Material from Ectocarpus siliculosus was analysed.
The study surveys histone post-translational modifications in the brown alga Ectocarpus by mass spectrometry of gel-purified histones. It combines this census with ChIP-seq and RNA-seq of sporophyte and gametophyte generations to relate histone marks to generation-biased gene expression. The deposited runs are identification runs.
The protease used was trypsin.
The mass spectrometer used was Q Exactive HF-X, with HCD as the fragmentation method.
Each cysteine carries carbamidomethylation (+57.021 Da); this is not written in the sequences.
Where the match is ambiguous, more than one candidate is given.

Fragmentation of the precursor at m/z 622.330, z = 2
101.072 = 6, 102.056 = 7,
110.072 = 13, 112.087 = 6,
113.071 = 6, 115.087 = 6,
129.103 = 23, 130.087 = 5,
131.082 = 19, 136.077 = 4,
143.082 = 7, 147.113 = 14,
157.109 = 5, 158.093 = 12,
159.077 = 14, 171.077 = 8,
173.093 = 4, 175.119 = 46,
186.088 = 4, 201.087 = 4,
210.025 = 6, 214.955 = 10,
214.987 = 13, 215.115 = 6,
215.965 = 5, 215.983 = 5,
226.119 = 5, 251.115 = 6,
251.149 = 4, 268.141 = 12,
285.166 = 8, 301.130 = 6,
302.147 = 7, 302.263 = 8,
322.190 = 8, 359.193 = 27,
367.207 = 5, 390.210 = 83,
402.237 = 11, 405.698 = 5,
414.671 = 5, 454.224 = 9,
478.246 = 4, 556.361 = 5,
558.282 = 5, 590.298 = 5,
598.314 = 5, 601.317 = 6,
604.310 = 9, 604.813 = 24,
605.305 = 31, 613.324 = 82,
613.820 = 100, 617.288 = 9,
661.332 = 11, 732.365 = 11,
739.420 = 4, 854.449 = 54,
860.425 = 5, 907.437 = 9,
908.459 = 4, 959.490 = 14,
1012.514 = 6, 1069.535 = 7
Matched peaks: 613.82 = prec-NH3++ | 390.21 = y4 | 613.32 = prec-H2O++ | 854.45 = b8 | 175.12 = y1 | 131.08 = AS-CO internal | 959.49 = y10 | 159.08 = AS internal | 268.14 = b2-NH3 | 158.09 = y1-NH3 | 732.37 = y8 | 661.33 = y7 | 604.31 = y6 | 285.17 = b2 | 1069.54 = b11 | 302.15 = y3-NH3 | 101.07 = a1 | 215.12 = y2-NH3 | 112.09 = imm R-NH3 | 1012.51 = b10 | 860.43 = y9 | 367.21 = b3-NH3 | 157.11 = y1-H2O | 739.42 = b7 | 908.46 = b9-NH3
Rank 1: QRVQAGVDASGR
Confidence in the match: very strong
Alternatives: none
Formula: C49H86N20O18
Calculated monoisotopic mass: 1242.6429 Da
Matched intensity: 61%
Neutral mass: 1242.645 Da